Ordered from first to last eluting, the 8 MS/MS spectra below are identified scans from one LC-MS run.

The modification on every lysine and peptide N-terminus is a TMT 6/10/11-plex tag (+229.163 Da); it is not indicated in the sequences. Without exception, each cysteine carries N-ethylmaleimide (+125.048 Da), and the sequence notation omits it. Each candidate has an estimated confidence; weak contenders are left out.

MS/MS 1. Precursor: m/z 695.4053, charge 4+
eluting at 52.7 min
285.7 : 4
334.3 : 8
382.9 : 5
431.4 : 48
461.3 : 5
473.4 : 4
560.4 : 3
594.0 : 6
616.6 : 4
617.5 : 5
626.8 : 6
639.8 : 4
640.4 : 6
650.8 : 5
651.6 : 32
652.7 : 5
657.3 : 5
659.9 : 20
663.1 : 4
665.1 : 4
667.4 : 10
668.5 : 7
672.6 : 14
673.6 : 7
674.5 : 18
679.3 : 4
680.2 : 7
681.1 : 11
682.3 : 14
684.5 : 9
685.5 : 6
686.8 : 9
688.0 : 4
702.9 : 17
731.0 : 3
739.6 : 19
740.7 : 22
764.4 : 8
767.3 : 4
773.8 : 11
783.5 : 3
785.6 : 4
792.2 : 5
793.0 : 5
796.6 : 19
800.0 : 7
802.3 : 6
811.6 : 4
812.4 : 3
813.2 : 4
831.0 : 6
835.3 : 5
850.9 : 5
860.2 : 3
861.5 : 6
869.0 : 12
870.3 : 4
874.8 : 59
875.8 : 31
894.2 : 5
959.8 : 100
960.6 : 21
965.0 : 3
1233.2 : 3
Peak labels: 473.4 [y(2)+ +PK] | 667.4 [y(4)+ +PP] | 334.3 [y(4)++] | 861.5 [y(6)+ +PP] | 431.4 [y(6)++] | 894.2 [b(11)++] | 959.8 [b(12)++ +M] | 672.6 [b(13)+++ +P]
Call: RKYPLDPDTELMPPPPPK
Confidence: 0.99
Modifications: only the fixed ones | Theoretical neutral mass: 2777.5758 Da | Explained intensity: 27% | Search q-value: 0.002 | Source protein: mRNA-capping enzyme (Rngtt, O55236) | Taxon: Mus musculus

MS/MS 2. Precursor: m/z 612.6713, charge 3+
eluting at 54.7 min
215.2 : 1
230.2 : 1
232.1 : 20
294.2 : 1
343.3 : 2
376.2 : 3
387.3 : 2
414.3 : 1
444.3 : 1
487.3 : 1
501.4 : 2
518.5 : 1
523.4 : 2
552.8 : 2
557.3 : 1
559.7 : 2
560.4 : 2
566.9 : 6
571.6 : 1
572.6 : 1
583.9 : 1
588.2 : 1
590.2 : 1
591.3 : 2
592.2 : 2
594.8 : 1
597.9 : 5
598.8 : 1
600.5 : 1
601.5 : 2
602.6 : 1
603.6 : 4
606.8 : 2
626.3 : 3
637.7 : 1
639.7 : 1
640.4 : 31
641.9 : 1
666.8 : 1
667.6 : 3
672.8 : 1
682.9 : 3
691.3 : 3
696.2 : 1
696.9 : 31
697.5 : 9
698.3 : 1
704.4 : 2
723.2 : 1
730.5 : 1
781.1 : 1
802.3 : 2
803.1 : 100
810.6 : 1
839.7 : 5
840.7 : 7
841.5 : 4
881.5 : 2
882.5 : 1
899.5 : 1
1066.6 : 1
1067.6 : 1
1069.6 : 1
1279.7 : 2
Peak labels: 232.1 [y(2)+ +GR] | 704.4 [y(6)+] | 501.4 [b(4)++] | 640.4 [b(6)++ +MF] | 696.9 [b(7)++ +I] | 803.1 [b(9)++ +PD]
Call: KVSCMFIPDGR
Confidence: 0.99
Modifications: only the fixed ones | Theoretical neutral mass: 1834.9839 Da | Explained intensity: 61% | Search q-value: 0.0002 | Source protein: Thioredoxin-interacting protein (Txnip, Q8BG60) | Taxon: Mus musculus

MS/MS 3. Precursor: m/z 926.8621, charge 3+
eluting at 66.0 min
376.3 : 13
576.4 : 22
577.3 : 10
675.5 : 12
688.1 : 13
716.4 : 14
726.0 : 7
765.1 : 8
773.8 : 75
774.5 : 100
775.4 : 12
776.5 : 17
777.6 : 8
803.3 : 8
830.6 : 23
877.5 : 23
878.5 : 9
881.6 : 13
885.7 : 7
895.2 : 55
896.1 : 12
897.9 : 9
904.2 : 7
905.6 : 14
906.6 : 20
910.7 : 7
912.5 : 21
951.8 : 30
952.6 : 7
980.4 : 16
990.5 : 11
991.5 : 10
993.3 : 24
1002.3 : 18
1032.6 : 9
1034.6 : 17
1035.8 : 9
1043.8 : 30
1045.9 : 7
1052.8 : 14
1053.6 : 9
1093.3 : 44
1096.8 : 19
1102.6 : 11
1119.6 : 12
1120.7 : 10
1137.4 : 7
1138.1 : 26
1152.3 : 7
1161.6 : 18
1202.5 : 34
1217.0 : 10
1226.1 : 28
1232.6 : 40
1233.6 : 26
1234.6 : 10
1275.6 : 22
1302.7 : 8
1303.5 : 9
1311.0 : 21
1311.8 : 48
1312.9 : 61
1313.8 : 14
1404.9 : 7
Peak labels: 376.3 [y(1)+ +K] | 576.4 [y(3)+ +AE] | 675.5 [y(4)+ +V] | 776.5 [y(5)+ +T] | 877.5 [y(6)+ +T] | 990.5 [y(7)+ +L] | 1119.6 [y(8)+ +E] | 1232.6 [y(9)+ +L] | 1404.9 [y(11)+ +GD] | 881.6 [y(12)++ +K] | 1096.8 [y(16)++] | 1161.6 [y(17)++ +E] | 1226.1 [y(18)++ +E] | 803.3 [b(5)+] | 688.1 [b(8)++ +ITK] | 773.8 [b(10)++ +GD] | 830.6 [b(11)++ +L] | 895.2 [b(12)++ +E] | 951.8 [b(13)++ +L] | 1002.3 [b(14)++ +T] | 1052.8 [b(15)++ +T] | 1138.1 [b(17)++ +VA] | 1202.5 [b(18)++ +E] | 1152.3 [y(17)-H2O++] | 765.1 [b(10)-H2O++] | 1093.3 [b(16)-H2O++] | 716.4 [b(4)+ or b(9)++] | 1102.6 [y(8)-NH3+ or b(16)++] | 577.3 [y(3)+ isotope] | 777.6 [y(5)+ isotope] | 878.5 [y(6)+ isotope] | 1120.7 [y(8)+ isotope] | 1233.6 [y(9)+ isotope]
Call: VEEESITKGDLELTTVAEK
Confidence: 0.99
Modifications: only the fixed ones | Theoretical neutral mass: 2777.5519 Da | Explained intensity: 55% | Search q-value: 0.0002 | Source protein: Isoform 2 of CAP-Gly domain-containing linker protein 2 (Clip2, Q9Z0H8-2) | Taxon: Mus musculus

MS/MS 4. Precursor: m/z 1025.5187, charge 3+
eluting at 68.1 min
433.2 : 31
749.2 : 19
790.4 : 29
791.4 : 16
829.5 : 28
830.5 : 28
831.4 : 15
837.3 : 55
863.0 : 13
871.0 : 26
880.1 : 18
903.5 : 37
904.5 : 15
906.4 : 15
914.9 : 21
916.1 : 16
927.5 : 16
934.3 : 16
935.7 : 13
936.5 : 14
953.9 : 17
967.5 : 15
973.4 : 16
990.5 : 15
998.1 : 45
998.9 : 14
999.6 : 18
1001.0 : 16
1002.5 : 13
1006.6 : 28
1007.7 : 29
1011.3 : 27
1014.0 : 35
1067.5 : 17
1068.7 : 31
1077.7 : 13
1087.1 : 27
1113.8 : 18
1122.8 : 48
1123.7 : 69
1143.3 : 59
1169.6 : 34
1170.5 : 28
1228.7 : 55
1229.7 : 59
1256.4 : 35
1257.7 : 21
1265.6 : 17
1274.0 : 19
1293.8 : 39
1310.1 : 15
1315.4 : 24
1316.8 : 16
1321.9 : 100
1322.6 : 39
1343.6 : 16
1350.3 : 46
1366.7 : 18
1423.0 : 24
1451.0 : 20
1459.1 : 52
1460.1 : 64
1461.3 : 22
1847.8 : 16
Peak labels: 433.2 [y(2)+ +GK] | 790.4 [y(5)+ +EDI] | 903.5 [y(6)+ +I] | 1002.5 [y(7)+ +V] | 1228.7 [y(9)+ +PE] | 953.9 [y(16)++] | 1006.6 [b(8)+] | 1169.6 [b(9)+ +Y] | 1343.6 [b(11)+ +SS] | 837.3 [b(14)++ +QNS] | 1143.3 [b(20)++] | 1321.9 [b(23)++ +EDI] | 1350.3 [b(24)++ +G] | 914.9 [b(16)-H2O++] | 1077.7 [b(19)-H2O++] | 1256.4 [b(22)-H2O++ or b(10)+] | 791.4 [y(5)+ isotope] | 904.5 [y(6)+ isotope] | 1170.5 [b(9)+ isotope]
Call: SMTAGESLYSSQNSSSPEVIEDIGK
Confidence: 0.90
Modifications: only the fixed ones | Theoretical neutral mass: 3073.5167 Da | Explained intensity: 36% | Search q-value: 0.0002 | Source protein: Immunity-related GTPase family M protein 3 (Igtp, Q9DCE9) | Taxon: Mus musculus

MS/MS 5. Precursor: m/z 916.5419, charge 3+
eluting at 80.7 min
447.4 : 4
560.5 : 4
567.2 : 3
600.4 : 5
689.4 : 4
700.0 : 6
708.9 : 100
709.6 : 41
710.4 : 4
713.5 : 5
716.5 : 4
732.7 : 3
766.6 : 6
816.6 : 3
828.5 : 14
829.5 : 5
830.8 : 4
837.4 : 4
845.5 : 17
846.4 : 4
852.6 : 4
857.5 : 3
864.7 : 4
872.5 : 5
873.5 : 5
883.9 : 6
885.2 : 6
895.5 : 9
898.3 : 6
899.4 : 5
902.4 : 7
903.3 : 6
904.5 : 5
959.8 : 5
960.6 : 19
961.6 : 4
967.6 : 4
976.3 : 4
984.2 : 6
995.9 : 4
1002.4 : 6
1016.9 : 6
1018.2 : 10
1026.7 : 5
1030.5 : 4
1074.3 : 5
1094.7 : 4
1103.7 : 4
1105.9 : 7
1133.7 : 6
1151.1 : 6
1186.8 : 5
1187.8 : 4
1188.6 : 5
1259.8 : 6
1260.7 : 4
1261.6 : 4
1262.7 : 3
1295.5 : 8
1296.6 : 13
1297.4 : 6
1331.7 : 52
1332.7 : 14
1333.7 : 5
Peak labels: 447.4 [y(2)+ +AK] | 689.4 [y(4)+ +EL] | 1133.7 [y(6)+ +SK] | 708.9 [y(9)++ +PSV] | 766.6 [y(10)++ +D] | 960.6 [y(14)++] | 1018.2 [y(15)++ +D] | 600.4 [b(4)+] | 713.5 [b(5)+ +I] | 828.5 [b(6)+ +D] | 1002.4 [b(8)+ +SS] | 1103.7 [b(9)+ +T] | 1331.7 [b(11)+ +ID] | 1094.7 [b(17)++] | 1151.1 [b(18)++ +L] | 829.5 [b(6)+ isotope] | 1332.7 [b(11)+ isotope]
Call: GSLLIDSSTIDPSVSKELAK
Confidence: 0.99
Modifications: only the fixed ones | Theoretical neutral mass: 2746.5937 Da | Explained intensity: 48% | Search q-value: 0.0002 | Source protein: 3-hydroxyisobutyrate dehydrogenase, mitochondrial (Hibadh, Q99L13) | Taxon: Mus musculus

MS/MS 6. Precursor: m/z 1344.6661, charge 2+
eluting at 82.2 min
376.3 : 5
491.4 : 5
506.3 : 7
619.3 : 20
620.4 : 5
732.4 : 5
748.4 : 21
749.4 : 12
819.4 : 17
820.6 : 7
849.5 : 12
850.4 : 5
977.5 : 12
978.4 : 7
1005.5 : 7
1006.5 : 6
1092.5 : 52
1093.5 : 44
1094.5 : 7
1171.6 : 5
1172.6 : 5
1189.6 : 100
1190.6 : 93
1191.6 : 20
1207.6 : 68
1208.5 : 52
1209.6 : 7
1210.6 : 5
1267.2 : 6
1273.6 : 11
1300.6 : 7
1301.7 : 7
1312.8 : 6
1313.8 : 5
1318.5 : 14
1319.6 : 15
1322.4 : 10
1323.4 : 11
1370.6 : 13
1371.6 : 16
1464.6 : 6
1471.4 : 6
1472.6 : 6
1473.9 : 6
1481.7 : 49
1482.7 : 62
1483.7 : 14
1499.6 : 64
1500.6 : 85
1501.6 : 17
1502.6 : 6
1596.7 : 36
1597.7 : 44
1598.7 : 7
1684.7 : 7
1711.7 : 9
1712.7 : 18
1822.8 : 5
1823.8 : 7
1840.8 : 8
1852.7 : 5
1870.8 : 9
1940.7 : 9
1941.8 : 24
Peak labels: 376.3 [y(1)+ +K] | 491.4 [y(2)+ +D] | 732.4 [y(4)+ +LQ] | 819.4 [y(5)+ +S] | 1005.5 [y(6)+ +W] | 1189.6 [y(8)+ +PS] | 1318.5 [y(9)+ +E] | 1481.7 [y(10)+ +Y] | 1596.7 [y(11)+ +D] | 1711.7 [y(12)+ +D] | 1940.7 [y(14)+ +TQ] | 506.3 [b(2)+ +EF] | 748.4 [b(4)+ +LE] | 849.5 [b(5)+ +T] | 977.5 [b(6)+ +Q] | 1207.6 [b(8)+ +DD] | 1370.6 [b(9)+ +Y] | 1499.6 [b(10)+ +E] | 1171.6 [y(8)-H2O+] | 1300.6 [y(9)-H2O+] | 1464.6 [y(10)-NH3+] | 1822.8 [y(13)-NH3+] | 1482.7 [b(10)-NH3+] | 1852.7 [b(13)-NH3+] | 619.3 [y(3)+ or b(3)+] | 1092.5 [y(7)+ or b(7)+] | 749.4 [b(4)+ isotope] | 820.6 [y(5)+ isotope] | 850.4 [b(5)+ isotope] | 978.4 [b(6)+ isotope] | 1190.6 [y(8)+ isotope] | 1208.5 [b(8)+ isotope] | 1319.6 [y(9)+ isotope] | 1483.7 [b(10)-NH3+ isotope] | 1597.7 [y(11)+ isotope] | 1823.8 [y(13)-NH3+ isotope]
Call: EFLETQDDYEPSWSLQDK
Confidence: 0.99
Modifications: only the fixed ones | Theoretical neutral mass: 2687.3008 Da | Explained intensity: 70% | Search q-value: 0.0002 | Source protein: ADP-ribosylation factor GTPase-activating protein 1 (Arfgap1, Q9EPJ9) | Taxon: Mus musculus

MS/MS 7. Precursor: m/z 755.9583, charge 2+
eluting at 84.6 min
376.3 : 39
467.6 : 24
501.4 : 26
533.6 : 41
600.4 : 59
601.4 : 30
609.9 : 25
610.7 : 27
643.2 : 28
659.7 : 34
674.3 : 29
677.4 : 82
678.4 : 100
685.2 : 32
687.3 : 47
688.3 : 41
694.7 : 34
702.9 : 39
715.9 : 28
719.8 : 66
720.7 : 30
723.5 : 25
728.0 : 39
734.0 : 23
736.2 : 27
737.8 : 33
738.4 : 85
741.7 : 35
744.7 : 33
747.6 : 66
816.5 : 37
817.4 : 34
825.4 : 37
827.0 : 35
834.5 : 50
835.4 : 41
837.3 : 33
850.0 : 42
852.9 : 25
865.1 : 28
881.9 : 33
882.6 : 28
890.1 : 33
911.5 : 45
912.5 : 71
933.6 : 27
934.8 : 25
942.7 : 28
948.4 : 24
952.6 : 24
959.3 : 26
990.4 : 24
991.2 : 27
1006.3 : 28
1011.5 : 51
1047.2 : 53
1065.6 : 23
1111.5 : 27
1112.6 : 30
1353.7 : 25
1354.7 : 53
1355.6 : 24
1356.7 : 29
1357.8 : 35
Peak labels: 376.3 [y(1)+ +K] | 677.4 [y(4)+ +PFG] | 911.5 [y(6)+ +SF] | 1111.5 [y(8)+ +TV] | 501.4 [b(3)+ +GLT] | 600.4 [b(4)+ +V] | 687.3 [b(5)+ +S] | 834.5 [b(6)+ +F] | 816.5 [b(6)-H2O+] | 601.4 [b(4)+ isotope]
Call: GLTVSFPFGK
Confidence: 0.99
Modifications: only the fixed ones | Theoretical neutral mass: 1509.8961 Da | Explained intensity: 19% | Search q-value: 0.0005 | Source protein: Protein RRP5 homolog (Pdcd11, Q6NS46) | Taxon: Mus musculus

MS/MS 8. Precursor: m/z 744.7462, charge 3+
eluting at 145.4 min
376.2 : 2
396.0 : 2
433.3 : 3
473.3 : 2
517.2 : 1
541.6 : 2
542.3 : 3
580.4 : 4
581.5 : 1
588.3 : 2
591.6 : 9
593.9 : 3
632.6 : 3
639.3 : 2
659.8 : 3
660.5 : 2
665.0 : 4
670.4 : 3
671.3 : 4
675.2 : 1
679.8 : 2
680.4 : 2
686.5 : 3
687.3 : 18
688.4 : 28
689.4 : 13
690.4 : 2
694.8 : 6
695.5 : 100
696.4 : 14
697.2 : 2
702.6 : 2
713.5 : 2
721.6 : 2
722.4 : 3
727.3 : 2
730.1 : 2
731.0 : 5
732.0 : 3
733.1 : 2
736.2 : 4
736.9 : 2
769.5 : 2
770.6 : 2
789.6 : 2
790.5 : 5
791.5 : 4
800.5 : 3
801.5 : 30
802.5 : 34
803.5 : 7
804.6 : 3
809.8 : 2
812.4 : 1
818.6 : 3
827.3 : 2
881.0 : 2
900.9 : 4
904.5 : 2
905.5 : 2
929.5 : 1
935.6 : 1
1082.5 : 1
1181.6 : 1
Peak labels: 433.3 [y(2)+ +GK] | 580.4 [y(3)+ +F] | 790.5 [y(5)+ +PI] | 904.5 [y(6)+ +N] | 591.6 [b(9)++] | 665.0 [b(10)++ +F] | 581.5 [y(3)+ isotope] | 905.5 [y(6)+ isotope]
Call: ETGMSSLFVFNPIFGK
Confidence: 0.90
Modifications: only the fixed ones | Theoretical neutral mass: 2231.2066 Da | Explained intensity: 8% | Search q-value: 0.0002 | Source protein: ER membrane protein complex subunit 1 (Emc1, Q8C7X2) | Taxon: Mus musculus

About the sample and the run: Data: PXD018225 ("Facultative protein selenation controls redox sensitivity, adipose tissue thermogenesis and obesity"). The material is from Mus musculus. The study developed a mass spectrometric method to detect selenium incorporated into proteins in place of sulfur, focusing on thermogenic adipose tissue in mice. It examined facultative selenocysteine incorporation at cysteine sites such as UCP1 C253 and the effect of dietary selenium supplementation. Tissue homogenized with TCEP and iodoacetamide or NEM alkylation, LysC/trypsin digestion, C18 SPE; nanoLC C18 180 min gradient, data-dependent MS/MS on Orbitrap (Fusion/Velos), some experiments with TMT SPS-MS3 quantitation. Cleaved with trypsin. The instrument was LTQ Orbitrap Velos, and the fragmentation method was CID. Fragment tolerance: 0.5 m/z.